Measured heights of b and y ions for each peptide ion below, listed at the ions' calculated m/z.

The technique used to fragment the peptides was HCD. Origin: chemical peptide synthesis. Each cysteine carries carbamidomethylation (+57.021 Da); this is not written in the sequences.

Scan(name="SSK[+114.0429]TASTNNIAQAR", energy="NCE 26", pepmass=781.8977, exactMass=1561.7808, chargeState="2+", ms2={1317.639: (11, "b12"), 1189.581: (12, "b11"), 1146.586: (100, "y11"), 1118.544: (18, "b10"), 1045.538: (70, "y10"), 974.501: (77, "y9"), 887.469: (36, "y8"), 786.422: (17, "y7"), 738.382: (12, "y13++"), 694.866: (49, "y12++"), 676.326: (9, "b6"), 672.379: (11, "y6"), 589.294: (29, "b5"), 558.336: (11, "y5"), 518.257: (28, "b4"), 445.252: (35, "y4"), 417.209: (47, "b3"), 374.215: (13, "y3"), 246.156: (19, "y2"), 175.119: (12, "y1")})

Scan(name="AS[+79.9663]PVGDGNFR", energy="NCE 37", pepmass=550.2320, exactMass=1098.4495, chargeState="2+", ms2={861.421: (5, "y8"), 764.369: (48, "y7"), 665.300: (100, "y6"), 608.279: (10, "y5"), 493.252: (36, "y4"), 436.230: (1, "y3"), 431.214: (3, "y8++"), 322.187: (2, "y2"), 239.043: (2, "b2"), 175.119: (8, "y1")})

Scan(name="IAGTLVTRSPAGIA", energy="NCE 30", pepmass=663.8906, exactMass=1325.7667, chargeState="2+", ms2={1213.690: (18, "y13"), 1142.653: (55, "y12"), 1124.642: (80, "b12"), 1085.631: (11, "y11"), 1067.621: (16, "b11"), 996.584: (3, "b10"), 984.584: (56, "y10"), 899.531: (18, "b9"), 871.500: (100, "y9"), 812.499: (17, "b8"), 772.431: (100, "y8"), 671.383: (21, "y7"), 619.367: (9, "b13++"), 562.825: (28, "b12++"), 555.350: (8, "b6"), 543.319: (3, "y11++"), 534.314: (6, "b11++"), 515.282: (8, "y6"), 456.282: (13, "b5"), 450.269: (4, "b9++"), 428.250: (10, "y5"), 343.198: (45, "b4"), 260.160: (4, "y3"), 242.150: (20, "b3"), 203.139: (16, "y2"), 185.128: (54, "b2")})

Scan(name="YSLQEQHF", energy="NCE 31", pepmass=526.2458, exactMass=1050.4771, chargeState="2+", ms2={888.421: (100, "y7"), 801.389: (86, "y6"), 688.305: (55, "y5"), 560.246: (53, "y4"), 431.204: (27, "y3"), 401.198: (20, "y6++"), 303.145: (94, "y2"), 251.103: (67, "b2"), 166.086: (31, "y1")})

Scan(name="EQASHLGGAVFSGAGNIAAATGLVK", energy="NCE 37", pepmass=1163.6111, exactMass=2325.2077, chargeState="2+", ms2={1773.986: (6, "y20"), 1660.902: (18, "y19"), 1603.880: (6, "y18"), 1596.776: (6, "b17"), 1483.692: (16, "b16"), 1475.822: (9, "y16"), 1376.753: (22, "y15"), 1369.650: (9, "b15"), 1312.628: (16, "b14"), 1241.591: (11, "b13"), 1229.685: (19, "y14"), 1184.569: (12, "b12"), 1142.653: (17, "y13"), 1097.537: (30, "b11"), 1085.631: (6, "y12"), 1014.594: (22, "y11"), 999.542: (6, "y22++"), 984.482: (8, "b22++"), 957.573: (6, "y10"), 956.026: (7, "y21++"), 950.469: (66, "b10"), 851.401: (78, "b9"), 843.530: (11, "y9"), 798.892: (26, "b17++"), 780.363: (34, "b8"), 742.350: (12, "b16++"), 730.446: (52, "y8"), 723.342: (28, "b7"), 685.328: (11, "b15++"), 666.321: (76, "b6"), 659.409: (51, "y7"), 656.818: (10, "b14++"), 621.299: (18, "b13++"), 588.372: (68, "y6"), 553.237: (100, "b5"), 517.334: (65, "y5"), 416.287: (66, "y4"), 416.178: (12, "b4"), 359.265: (17, "y3"), 329.146: (19, "b3"), 258.108: (25, "b2"), 246.181: (69, "y2"), 147.113: (50, "y1")})

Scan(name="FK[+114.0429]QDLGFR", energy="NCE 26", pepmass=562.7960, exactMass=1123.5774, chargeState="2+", ms2={977.516: (6, "y7"), 950.473: (3, "b7"), 803.405: (2, "b6"), 746.383: (7, "b5"), 735.378: (100, "y6"), 633.299: (11, "b4"), 607.320: (22, "y5"), 518.272: (10, "b3"), 492.293: (22, "y4"), 489.262: (28, "y7++"), 390.214: (24, "b2"), 379.209: (19, "y3"), 322.187: (3, "y2"), 175.119: (5, "y1")})

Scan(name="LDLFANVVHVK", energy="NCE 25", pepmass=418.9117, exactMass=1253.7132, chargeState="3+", ms2={913.525: (42, "y8"), 773.419: (1, "b7"), 766.457: (100, "y7"), 695.420: (58, "y6"), 674.351: (5, "b6"), 581.377: (29, "y5"), 571.322: (35, "y10++"), 560.308: (5, "b5"), 513.808: (37, "y9++"), 489.271: (5, "b4"), 482.309: (60, "y4"), 457.266: (66, "y8++"), 383.732: (23, "y7++"), 383.240: (39, "y3"), 348.214: (8, "y6++"), 342.202: (14, "b3"), 291.192: (4, "y5++"), 246.181: (16, "y2"), 241.658: (4, "y4++"), 229.118: (93, "b2"), 192.124: (2, "y3++"), 147.113: (13, "y1")})

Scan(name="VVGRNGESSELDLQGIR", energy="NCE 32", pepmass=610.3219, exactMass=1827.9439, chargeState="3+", ms2={1243.591: (11, "b12"), 1128.564: (4, "b11"), 1117.585: (5, "y10"), 1030.553: (9, "y9"), 1015.480: (42, "b10"), 943.521: (17, "y8"), 886.438: (17, "b9"), 865.445: (32, "y16++"), 815.911: (91, "y15++"), 814.478: (64, "y7"), 799.406: (12, "b8"), 712.374: (24, "b7"), 701.394: (100, "y6"), 622.299: (6, "b12++"), 586.367: (59, "y5"), 583.331: (1, "b6"), 508.244: (7, "b10++"), 473.283: (41, "y4"), 443.723: (1, "b9++"), 412.267: (3, "b4"), 407.743: (1, "y7++"), 400.206: (2, "b8++"), 356.690: (1, "b7++"), 345.224: (36, "y3"), 293.687: (3, "y5++"), 288.203: (5, "y2"), 199.144: (17, "b2"), 175.119: (16, "y1")})

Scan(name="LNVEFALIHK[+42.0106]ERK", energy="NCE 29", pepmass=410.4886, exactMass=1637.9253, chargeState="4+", ms2={1036.626: (1, "y8"), 965.589: (5, "y7"), 852.505: (18, "y6"), 739.421: (57, "y5"), 706.406: (3, "y11++"), 674.351: (1, "b6"), 656.872: (44, "y10++"), 602.362: (38, "y4"), 592.351: (58, "y9++"), 518.817: (83, "y8++"), 498.281: (6, "b12+++"), 483.298: (87, "y7++"), 456.245: (14, "b4"), 432.257: (12, "y3"), 426.756: (68, "y6++"), 395.236: (2, "y9+++"), 370.214: (100, "y5++"), 346.214: (2, "y8+++"), 327.203: (18, "b3"), 322.535: (5, "y7+++"), 303.214: (9, "y2"), 301.685: (3, "y4++"), 247.145: (1, "y5+++"), 228.134: (49, "b2"), 147.113: (2, "y1")})

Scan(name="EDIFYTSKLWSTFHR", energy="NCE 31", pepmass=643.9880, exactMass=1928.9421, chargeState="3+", ms2={1262.664: (3, "y10"), 1161.616: (6, "y9"), 1097.551: (2, "b9"), 1074.584: (7, "y8"), 946.489: (41, "y7"), 900.957: (7, "y14++"), 843.444: (18, "y13++"), 833.405: (65, "y6"), 786.902: (87, "y12++"), 713.367: (100, "y11++"), 647.326: (53, "y5"), 631.836: (57, "y10++"), 581.312: (23, "y9++"), 560.294: (19, "y4"), 537.796: (15, "y8++"), 505.229: (2, "b4"), 459.246: (14, "y3"), 358.161: (26, "b3"), 324.167: (5, "y5++"), 280.651: (2, "y4++"), 245.077: (56, "b2"), 175.119: (19, "y1")})

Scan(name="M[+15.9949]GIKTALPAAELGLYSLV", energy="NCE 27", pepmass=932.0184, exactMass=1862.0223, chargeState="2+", ms2={1545.834: (2, "b15"), 1382.771: (5, "b14"), 1269.687: (5, "b13"), 1212.666: (7, "b12"), 1132.625: (5, "y11"), 1099.582: (9, "b11"), 970.539: (5, "b10"), 899.502: (3, "b9"), 816.937: (5, "b16++"), 773.421: (5, "b15++"), 764.455: (3, "y7"), 731.412: (23, "b7"), 691.889: (20, "b14++"), 635.347: (100, "b13++"), 618.328: (3, "b6"), 606.836: (21, "b12++"), 594.350: (1, "y5"), 550.294: (40, "b11++"), 485.773: (9, "b10++"), 481.266: (4, "y4"), 450.255: (2, "b9++"), 318.202: (2, "y3"), 318.148: (3, "b3"), 231.170: (4, "y2")})